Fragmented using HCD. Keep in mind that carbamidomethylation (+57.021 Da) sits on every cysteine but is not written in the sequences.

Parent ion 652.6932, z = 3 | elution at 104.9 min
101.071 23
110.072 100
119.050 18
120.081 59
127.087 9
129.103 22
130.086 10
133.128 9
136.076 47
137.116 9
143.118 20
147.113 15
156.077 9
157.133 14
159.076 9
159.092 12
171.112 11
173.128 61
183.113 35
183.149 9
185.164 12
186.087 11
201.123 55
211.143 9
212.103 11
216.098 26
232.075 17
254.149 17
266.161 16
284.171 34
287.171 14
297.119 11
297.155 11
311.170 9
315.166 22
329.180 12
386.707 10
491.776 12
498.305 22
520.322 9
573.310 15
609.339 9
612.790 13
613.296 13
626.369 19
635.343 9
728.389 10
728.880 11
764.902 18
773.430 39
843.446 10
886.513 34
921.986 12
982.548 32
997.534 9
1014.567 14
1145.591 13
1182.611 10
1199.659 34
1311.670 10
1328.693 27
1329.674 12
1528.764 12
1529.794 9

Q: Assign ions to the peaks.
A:
m/z 147.11: y1
m/z 284.17: y2
m/z 498.31: y4
m/z 626.37: y5
m/z 773.43: y6
m/z 886.51: y7
m/z 1014.57: y8
m/z 1199.66: y10
m/z 1328.69: y11
m/z 764.90: y13^2
m/z 921.99: y17^2
m/z 201.12: b2
m/z 329.18: b4
m/z 129.10: y1-H2O
m/z 130.09: y1-NH3
m/z 266.16: y2-H2O
m/z 609.34: y5-NH3
m/z 997.53: y8-NH3
m/z 1182.61: y10-NH3
m/z 1311.67: y11-NH3
m/z 183.11: b2-H2O
m/z 254.15: b3-H2O
m/z 311.17: b4-H2O
m/z 173.13: a2
m/z 159.08: int. SA
m/z 186.09: int. GQ
m/z 216.10: int. SAG
m/z 315.17: int. SAGV
m/z 101.07: imm(Q)
m/z 110.07: imm(H)
m/z 120.08: imm(F)

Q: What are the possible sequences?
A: {"ISAGVSLEGQQLFQTIHK": "99%"}